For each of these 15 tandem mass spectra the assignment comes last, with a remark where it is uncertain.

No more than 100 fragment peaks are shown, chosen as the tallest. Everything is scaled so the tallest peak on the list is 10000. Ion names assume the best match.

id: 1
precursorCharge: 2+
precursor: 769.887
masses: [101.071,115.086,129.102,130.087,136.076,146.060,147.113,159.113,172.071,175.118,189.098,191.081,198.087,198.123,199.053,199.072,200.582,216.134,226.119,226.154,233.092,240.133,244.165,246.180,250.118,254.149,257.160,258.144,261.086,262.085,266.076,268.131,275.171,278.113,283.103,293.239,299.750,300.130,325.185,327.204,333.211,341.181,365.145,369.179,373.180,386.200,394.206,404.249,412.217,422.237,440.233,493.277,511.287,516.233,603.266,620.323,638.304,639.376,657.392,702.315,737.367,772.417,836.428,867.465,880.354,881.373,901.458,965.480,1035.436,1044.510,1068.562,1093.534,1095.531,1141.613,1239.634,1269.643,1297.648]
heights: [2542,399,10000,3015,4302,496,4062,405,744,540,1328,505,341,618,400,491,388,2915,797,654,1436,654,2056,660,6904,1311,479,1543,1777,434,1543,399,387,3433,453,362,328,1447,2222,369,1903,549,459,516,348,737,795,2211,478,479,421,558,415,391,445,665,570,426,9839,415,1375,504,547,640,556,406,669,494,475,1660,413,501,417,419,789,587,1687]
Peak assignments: nothing assigned
First choice: no peptide assigned

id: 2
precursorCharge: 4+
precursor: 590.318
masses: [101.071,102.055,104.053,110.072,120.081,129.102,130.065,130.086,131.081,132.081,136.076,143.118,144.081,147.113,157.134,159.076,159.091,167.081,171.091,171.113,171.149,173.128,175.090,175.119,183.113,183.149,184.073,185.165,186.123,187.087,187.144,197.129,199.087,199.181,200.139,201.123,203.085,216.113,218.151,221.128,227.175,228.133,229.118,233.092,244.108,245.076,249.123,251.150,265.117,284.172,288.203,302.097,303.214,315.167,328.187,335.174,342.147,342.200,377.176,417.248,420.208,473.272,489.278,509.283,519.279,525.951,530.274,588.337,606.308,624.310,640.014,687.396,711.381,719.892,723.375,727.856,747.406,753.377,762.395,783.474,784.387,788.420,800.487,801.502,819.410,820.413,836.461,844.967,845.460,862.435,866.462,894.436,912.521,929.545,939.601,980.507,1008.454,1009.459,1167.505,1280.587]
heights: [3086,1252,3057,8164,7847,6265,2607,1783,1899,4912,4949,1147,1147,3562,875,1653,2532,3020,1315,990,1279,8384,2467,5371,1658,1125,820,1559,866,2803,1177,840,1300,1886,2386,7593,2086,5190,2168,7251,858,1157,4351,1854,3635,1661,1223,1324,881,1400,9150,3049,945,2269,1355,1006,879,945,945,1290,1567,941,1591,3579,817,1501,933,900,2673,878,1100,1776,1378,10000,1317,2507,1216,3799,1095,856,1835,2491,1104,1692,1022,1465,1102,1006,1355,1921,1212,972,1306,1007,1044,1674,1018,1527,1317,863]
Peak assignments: nothing assigned
First choice: not identified

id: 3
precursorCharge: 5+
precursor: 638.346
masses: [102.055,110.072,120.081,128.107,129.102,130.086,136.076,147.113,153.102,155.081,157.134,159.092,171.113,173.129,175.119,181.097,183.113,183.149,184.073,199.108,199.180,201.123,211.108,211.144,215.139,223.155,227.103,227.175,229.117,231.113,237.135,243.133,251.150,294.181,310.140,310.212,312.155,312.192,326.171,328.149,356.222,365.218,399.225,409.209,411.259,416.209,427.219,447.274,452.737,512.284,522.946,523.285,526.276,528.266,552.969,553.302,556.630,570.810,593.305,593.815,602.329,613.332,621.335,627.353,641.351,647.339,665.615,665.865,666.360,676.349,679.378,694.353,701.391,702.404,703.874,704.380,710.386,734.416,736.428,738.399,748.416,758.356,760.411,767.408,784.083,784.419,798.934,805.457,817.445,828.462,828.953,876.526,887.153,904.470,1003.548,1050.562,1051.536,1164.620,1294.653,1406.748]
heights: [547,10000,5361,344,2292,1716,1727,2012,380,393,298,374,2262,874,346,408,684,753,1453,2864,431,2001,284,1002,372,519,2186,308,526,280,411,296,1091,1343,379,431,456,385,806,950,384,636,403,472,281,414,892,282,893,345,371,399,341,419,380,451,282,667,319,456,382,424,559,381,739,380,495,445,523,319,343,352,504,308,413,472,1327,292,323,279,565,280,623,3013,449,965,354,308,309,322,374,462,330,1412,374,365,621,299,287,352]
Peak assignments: nothing assigned
First choice: no peptide assigned

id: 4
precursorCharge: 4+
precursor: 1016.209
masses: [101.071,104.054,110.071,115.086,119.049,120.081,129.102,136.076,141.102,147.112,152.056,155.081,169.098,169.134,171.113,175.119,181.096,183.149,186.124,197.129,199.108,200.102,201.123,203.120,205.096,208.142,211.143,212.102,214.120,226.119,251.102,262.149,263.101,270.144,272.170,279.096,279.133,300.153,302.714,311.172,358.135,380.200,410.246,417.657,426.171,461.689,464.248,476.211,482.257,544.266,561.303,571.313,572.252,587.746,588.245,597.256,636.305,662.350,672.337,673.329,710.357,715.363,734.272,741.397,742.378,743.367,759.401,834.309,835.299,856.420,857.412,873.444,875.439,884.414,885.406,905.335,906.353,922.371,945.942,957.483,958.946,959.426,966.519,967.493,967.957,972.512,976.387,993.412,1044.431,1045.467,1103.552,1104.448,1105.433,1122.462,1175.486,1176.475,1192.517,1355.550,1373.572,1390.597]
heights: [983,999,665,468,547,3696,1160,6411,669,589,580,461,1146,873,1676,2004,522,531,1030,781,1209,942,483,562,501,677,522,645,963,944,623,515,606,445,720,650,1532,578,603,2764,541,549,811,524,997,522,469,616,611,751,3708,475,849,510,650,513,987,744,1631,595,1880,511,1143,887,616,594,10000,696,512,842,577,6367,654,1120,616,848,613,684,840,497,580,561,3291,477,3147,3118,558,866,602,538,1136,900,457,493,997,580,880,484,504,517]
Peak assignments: nothing assigned
First choice: unidentified

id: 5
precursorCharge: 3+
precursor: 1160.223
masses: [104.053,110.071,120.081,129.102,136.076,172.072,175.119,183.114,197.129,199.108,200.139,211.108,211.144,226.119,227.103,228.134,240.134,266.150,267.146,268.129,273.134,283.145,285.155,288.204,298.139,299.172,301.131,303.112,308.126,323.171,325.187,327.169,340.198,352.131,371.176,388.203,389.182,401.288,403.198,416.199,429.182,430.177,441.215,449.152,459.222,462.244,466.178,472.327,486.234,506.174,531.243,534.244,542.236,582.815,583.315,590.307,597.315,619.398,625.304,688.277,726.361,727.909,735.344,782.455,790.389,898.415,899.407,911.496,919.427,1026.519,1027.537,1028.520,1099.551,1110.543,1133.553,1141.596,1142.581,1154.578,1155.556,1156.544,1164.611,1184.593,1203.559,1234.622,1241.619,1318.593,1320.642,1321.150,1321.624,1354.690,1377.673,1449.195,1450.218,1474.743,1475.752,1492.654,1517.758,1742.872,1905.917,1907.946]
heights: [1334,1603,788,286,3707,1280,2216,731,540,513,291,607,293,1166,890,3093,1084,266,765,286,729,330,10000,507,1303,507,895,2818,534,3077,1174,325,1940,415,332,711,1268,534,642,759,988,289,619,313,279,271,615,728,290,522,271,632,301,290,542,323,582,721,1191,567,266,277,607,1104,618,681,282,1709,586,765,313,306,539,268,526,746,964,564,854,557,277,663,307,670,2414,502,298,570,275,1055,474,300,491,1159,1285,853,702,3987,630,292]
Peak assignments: nothing assigned
First choice: no reliable match

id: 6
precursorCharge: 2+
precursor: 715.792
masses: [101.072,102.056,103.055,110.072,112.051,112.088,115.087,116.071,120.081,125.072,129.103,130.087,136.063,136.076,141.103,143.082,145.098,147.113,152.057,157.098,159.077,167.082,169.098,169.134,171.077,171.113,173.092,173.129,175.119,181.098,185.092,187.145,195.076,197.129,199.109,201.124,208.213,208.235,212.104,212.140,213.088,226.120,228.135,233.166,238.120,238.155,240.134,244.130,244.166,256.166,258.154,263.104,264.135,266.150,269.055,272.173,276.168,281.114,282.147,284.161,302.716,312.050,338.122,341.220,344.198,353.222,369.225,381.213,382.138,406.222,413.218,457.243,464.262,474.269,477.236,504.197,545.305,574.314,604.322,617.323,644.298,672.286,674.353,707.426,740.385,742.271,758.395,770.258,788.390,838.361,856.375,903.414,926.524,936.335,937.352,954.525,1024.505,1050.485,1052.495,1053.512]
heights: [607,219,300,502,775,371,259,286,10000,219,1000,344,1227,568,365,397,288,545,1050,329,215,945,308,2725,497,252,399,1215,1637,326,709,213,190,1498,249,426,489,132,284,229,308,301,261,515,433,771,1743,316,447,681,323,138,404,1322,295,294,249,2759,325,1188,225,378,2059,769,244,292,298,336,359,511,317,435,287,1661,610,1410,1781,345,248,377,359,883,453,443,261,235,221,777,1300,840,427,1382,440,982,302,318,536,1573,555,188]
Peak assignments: nothing assigned
First choice: unassigned

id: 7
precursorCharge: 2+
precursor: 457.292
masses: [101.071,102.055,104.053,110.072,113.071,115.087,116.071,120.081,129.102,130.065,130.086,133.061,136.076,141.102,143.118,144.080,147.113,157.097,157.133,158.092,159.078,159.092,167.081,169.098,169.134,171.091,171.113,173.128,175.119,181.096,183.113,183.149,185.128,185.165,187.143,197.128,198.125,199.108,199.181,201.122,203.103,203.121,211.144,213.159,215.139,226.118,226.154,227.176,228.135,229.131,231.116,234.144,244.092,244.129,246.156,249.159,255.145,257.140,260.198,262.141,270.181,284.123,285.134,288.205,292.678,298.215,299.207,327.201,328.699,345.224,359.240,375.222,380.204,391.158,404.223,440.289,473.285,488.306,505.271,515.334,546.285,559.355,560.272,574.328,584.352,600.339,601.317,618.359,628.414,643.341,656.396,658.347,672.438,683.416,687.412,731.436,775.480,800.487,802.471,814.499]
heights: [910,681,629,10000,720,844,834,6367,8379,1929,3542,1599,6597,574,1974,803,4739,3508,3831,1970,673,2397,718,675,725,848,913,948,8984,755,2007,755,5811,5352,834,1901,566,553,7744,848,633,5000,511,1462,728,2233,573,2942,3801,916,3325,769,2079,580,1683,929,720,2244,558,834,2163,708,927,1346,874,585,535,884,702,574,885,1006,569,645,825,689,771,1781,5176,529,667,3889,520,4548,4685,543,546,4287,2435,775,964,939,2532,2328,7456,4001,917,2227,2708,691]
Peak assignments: Q immonium at 101.071 | y1-NH3 at 158.092 | y1 at 175.119 | a2 at 199.181 | b2 at 227.176 | y2-NH3 at 229.131 | y2 at 246.156 | y3 at 345.224 | y4 at 473.285 | y5 at 574.328 | y6 at 687.412 | y7 at 800.487
First choice: ILLTQVAR (prob. 98%)
Calculated mass: 912.5757 Da
Share of listed intensity explained: 20%
Bonds covered: 7 of 7
Protein match: Midasin (NCU06468, Q7RYV1)

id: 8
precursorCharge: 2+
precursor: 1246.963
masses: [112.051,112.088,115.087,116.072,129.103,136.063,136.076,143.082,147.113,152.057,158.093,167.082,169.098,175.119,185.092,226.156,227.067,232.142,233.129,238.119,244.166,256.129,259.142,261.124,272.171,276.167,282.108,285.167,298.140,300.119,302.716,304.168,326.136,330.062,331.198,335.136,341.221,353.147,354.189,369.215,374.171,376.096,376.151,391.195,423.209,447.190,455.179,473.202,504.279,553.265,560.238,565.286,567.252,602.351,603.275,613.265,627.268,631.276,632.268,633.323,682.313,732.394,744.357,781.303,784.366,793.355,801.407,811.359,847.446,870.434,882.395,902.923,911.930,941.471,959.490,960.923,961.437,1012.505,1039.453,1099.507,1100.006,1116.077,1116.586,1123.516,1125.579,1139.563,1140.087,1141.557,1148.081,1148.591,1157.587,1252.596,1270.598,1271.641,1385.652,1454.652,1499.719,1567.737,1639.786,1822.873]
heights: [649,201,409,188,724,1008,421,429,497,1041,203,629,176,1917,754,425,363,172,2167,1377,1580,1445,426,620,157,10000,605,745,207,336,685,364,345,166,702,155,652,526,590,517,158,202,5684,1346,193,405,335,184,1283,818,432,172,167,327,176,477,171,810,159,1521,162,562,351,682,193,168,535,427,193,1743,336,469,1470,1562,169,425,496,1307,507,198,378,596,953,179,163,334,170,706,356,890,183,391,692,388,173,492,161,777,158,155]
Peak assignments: nothing assigned
First choice: unknown

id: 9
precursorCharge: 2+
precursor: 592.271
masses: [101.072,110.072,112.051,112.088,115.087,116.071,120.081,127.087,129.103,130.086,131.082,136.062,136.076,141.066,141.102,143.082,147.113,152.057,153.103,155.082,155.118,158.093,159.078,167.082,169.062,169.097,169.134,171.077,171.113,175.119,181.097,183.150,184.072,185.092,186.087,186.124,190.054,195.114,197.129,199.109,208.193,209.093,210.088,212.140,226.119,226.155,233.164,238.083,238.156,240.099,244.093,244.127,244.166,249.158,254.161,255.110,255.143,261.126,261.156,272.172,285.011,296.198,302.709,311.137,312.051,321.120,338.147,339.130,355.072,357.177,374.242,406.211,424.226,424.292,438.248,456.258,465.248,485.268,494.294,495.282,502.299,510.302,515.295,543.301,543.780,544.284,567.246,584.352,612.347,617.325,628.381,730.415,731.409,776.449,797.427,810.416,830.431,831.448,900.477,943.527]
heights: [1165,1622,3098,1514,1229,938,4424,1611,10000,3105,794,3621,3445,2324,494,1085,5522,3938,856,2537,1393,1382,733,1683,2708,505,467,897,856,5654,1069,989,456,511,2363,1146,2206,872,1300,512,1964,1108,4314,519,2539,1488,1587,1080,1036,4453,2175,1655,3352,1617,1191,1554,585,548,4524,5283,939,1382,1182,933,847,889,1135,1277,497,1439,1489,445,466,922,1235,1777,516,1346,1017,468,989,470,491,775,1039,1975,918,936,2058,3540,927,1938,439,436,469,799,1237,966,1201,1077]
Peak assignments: nothing assigned
First choice: no reliable match

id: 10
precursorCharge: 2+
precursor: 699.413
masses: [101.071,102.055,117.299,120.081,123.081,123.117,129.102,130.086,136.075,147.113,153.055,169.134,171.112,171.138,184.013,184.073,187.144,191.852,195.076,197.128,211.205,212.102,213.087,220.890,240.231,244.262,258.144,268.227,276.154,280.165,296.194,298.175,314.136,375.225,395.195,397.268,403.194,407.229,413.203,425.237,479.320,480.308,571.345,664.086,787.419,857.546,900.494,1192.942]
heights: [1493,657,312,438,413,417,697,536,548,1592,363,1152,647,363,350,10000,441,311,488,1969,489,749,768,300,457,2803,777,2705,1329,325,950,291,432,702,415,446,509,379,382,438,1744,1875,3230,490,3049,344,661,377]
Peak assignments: nothing assigned
First choice: unknown

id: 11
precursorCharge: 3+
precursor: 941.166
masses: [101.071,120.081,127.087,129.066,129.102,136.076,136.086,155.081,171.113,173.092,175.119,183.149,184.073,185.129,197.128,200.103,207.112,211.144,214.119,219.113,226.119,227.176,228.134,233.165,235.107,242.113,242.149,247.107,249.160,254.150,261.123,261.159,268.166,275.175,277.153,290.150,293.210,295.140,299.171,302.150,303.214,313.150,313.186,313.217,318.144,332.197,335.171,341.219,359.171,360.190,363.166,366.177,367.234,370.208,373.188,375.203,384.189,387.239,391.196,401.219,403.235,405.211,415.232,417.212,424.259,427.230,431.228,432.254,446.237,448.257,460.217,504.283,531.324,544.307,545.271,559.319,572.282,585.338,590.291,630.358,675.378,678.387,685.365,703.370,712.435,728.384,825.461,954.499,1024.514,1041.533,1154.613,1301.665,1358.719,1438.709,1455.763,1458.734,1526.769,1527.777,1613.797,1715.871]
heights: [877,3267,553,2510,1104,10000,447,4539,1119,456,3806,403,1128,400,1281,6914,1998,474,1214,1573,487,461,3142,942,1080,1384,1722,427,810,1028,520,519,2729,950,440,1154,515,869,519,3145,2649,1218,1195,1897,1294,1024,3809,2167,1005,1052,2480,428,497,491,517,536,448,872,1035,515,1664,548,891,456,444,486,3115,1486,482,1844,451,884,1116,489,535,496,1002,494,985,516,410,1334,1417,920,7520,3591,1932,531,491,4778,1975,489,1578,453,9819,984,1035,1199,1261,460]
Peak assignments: nothing assigned
First choice: no peptide assigned

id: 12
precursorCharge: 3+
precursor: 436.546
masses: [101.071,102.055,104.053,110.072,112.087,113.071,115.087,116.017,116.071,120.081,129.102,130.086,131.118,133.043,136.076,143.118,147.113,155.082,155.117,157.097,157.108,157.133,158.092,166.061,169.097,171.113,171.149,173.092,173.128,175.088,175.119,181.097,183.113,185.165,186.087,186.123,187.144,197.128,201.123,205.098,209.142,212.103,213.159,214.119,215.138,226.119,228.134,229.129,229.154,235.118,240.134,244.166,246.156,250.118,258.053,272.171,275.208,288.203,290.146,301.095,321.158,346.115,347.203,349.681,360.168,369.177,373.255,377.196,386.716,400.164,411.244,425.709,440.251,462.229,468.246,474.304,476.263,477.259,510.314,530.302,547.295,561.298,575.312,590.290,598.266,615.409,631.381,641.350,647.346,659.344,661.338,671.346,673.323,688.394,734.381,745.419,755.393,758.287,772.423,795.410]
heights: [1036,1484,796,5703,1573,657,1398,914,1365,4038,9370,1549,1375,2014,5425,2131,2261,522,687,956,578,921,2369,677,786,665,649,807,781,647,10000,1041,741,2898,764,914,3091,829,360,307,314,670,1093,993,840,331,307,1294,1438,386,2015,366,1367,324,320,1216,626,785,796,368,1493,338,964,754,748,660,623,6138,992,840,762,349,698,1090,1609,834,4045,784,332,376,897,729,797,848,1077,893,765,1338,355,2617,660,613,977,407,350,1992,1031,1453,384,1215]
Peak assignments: nothing assigned
First choice: unknown

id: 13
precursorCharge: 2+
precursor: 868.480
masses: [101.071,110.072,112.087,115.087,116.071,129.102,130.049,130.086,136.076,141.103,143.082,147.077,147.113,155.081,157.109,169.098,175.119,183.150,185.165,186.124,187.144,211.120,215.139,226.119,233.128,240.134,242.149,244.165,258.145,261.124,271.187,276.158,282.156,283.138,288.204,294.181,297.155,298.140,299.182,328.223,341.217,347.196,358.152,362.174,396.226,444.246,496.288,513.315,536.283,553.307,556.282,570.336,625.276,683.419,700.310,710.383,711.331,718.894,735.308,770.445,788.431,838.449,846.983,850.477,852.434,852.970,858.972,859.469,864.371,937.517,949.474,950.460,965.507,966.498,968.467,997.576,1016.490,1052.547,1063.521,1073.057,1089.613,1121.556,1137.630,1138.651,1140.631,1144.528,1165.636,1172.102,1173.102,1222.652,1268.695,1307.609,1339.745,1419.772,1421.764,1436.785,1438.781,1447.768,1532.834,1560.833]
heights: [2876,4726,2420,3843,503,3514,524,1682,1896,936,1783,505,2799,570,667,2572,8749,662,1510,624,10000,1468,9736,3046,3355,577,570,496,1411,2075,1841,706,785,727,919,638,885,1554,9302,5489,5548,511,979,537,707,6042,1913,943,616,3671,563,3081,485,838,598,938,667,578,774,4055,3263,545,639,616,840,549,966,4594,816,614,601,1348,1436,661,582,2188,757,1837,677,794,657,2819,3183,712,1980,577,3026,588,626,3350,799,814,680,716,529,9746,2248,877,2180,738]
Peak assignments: nothing assigned
First choice: unidentified

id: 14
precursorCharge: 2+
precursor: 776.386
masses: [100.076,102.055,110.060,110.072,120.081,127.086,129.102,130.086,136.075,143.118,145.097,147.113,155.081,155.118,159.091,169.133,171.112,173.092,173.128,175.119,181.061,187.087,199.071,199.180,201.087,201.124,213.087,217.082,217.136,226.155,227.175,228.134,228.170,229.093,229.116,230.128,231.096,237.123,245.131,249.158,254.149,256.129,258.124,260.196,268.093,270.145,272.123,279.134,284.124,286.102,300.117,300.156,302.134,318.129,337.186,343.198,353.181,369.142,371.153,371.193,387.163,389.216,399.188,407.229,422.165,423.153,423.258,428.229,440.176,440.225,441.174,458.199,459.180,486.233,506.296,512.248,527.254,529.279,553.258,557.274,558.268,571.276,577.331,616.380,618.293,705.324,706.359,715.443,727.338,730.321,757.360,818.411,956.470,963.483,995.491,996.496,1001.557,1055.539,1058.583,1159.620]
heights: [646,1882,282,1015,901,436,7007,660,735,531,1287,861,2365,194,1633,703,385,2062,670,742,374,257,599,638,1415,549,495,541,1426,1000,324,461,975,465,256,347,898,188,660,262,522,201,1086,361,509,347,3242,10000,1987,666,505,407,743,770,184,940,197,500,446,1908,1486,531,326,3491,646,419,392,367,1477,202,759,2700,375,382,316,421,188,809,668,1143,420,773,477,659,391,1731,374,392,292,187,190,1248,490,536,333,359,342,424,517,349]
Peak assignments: nothing assigned
First choice: no reliable match

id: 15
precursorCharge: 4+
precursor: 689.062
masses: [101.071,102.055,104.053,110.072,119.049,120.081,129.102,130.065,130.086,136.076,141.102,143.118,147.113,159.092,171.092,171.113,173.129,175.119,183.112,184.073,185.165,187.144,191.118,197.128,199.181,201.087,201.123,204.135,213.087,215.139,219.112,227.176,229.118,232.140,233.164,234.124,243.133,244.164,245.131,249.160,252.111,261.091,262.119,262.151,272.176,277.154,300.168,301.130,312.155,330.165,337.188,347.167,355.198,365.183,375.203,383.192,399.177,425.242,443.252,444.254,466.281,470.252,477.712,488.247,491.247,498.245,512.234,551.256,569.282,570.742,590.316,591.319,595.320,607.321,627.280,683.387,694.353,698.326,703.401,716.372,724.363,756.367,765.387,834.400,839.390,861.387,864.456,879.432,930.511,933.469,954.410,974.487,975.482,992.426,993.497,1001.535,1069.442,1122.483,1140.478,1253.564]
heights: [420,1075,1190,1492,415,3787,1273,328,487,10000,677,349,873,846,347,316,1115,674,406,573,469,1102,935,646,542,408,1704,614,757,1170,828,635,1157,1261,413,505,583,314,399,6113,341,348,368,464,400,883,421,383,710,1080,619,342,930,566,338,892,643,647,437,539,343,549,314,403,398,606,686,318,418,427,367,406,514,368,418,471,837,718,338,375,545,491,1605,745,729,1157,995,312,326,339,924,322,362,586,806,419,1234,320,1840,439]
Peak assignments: nothing assigned
First choice: unidentified

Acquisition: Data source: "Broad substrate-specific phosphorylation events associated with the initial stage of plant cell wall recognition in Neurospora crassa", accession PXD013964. Biological source: Neurospora crassa. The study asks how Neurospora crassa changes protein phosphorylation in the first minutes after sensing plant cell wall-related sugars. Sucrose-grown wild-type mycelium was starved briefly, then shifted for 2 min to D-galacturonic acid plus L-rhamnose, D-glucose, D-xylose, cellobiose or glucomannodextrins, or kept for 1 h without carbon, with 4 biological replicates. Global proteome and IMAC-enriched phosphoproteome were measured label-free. Protease for the digest: trypsin. Mass spectrometer used: Q Exactive.